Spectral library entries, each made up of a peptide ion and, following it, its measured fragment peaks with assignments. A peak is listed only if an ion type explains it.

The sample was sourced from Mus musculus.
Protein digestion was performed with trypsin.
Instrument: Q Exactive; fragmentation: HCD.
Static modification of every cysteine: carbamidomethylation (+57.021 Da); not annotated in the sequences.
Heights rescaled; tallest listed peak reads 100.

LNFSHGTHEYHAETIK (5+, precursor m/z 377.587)
130.086;87 [y1-NH3]
136.076;33 [imm. Y]
147.113;100 [y1]
225.098;35 [SH internal]
260.197;24 [y2]
301.129;17 [YH internal]
302.135;21 [AET internal]
349.695;34 [y6^2]
361.245;34 [y3]
429.207;22 [y11^3]
431.231;17 [y7^2]
439.204;18 [b8-NH3^2]
474.897;50 [y12^3]
486.744;16 [y8-H2O^2]
490.286;23 [y4]
503.906;32 [y13^3]
561.324;52 [y5]
643.312;28 [y11^2]
698.390;22 [y6]
Probability correct: 0.99